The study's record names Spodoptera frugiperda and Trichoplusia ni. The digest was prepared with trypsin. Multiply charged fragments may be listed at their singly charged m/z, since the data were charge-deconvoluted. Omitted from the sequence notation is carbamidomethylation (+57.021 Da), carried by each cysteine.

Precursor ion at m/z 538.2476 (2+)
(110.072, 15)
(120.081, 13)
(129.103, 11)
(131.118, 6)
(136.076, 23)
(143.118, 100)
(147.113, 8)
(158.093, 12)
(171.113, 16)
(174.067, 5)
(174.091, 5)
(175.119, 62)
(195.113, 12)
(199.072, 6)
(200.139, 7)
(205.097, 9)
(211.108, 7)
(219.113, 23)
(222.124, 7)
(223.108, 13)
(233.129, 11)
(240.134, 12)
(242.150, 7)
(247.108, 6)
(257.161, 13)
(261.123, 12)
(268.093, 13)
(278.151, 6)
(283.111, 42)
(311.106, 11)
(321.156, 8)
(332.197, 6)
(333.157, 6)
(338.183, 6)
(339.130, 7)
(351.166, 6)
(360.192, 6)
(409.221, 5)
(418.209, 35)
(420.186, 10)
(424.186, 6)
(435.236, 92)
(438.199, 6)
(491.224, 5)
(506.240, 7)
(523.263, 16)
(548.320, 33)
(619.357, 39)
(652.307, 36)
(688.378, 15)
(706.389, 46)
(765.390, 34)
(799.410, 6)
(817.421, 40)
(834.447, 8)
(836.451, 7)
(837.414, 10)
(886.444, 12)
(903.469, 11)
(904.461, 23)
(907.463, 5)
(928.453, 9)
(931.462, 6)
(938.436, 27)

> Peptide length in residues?
Its length is 8 residues.

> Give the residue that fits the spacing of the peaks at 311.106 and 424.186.
gap=113.080; residue=leucine or isoleucine (L/I); residue mass=113.084

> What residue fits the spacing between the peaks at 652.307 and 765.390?
Gap 113.083: leucine or isoleucine (L/I), residue mass 113.084.

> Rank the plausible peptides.
M[Oxidation]YIENFSR 99%

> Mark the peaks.
175.119 (y1), 409.221 (y3), 523.263 (y4), 652.307 (y5), 765.390 (y6), 928.453 (y7), 311.106 (b2), 424.186 (b3), 158.093 (y1-NH3), 506.240 (y4-NH3), 247.108 (b2-CH4SO), 360.192 (b3-CH4SO), 283.111 (a2), 120.081 (imm(F)), 136.076 (imm(Y))

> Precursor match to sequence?
That is an error of +0.2 ppm, since the calculated m/z is 538.2475.

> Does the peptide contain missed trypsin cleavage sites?
None.

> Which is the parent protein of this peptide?
Acyl-coenzyme A oxidase (LOC118266912, A0A9R0D114, Spodoptera frugiperda), residues 369 to 376.

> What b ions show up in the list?
b2 and b3.